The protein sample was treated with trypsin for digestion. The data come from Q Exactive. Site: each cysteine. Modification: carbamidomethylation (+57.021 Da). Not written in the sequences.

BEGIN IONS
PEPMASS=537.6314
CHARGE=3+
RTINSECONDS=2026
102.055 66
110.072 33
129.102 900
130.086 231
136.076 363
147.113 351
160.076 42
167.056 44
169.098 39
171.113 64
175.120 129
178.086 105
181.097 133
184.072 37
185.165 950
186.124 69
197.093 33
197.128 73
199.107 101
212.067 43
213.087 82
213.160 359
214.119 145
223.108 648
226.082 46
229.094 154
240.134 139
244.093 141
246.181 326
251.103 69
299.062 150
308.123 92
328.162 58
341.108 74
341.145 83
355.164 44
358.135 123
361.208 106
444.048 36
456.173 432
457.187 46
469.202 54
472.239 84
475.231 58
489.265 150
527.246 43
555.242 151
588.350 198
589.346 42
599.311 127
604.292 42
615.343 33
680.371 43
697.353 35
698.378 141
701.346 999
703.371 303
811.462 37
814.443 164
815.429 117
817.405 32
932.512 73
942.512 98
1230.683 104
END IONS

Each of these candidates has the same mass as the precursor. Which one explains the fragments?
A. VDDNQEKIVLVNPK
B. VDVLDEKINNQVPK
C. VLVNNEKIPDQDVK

Answer: C
How many b and y ions does each candidate match? 1 for A, 1 for B and 9 for C.

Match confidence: very strong
Peak labels:
102.055 → imm(E)
129.102 → y1-18
130.086 → y1-17
147.113 → y1
185.165 → a2
213.160 → b2
246.181 → y2
328.162 → int(VNN)
341.145 → int(PDQ)
358.135 → int(NNE)
361.208 → y3
456.173 → int(PDQD)
472.239 → y4-17
489.265 → y4
555.242 → int(PDQDV)
604.292 → y5
701.346 → y6
814.443 → y7
942.512 → y8